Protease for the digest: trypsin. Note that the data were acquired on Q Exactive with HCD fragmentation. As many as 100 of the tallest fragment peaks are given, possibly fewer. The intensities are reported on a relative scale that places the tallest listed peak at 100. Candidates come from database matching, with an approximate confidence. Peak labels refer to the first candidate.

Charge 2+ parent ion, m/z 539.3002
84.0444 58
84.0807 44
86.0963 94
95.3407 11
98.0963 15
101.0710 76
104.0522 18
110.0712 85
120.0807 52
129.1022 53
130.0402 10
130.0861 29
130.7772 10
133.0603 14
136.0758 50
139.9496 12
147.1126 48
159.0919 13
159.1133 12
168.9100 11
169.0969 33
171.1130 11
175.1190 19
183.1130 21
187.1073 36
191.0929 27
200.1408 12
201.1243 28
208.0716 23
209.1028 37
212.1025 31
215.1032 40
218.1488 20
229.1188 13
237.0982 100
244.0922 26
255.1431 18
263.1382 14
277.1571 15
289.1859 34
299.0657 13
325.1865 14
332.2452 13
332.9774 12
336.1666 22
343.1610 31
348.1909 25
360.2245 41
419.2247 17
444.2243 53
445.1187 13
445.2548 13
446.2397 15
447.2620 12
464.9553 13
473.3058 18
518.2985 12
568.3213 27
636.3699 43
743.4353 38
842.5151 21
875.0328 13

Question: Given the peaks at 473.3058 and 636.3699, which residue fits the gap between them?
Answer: Gap 163.0641: tyrosine (Y), residue mass 163.0633.

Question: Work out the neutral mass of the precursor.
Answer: 1076.586 Da = 2 × (m/z − 1.00728).

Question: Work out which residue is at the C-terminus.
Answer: Lysine, symbol K.

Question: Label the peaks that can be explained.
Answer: 147.1126 [y1 +K], 218.1488 [y2 +A], 289.1859 [y3 +A], 360.2245 [y4 +A], 473.3058 [y5 +L], 636.3699 [y6 +Y], 215.1032 [b2 +VD], 343.1610 [b3 +Q], 129.1022 [y1-H2O], 130.0861 [y1-NH3], 200.1408 [y2-H2O], 201.1243 [y2-NH3], 187.1073 [a2], 348.1909 [internal YLA], 419.2247 [internal YLAA], 447.2620 [internal VYLA], 84.0444 [imm Q-NH3], 84.0807 [imm K-NH3], 86.0963 [imm L/I], 101.0710 [imm Q], 136.0758 [imm Y]

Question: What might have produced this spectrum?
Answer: VDQVYLAAAK (confident)

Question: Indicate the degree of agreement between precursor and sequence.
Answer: Error in ppm: -0.7 (calculated m/z 539.3006).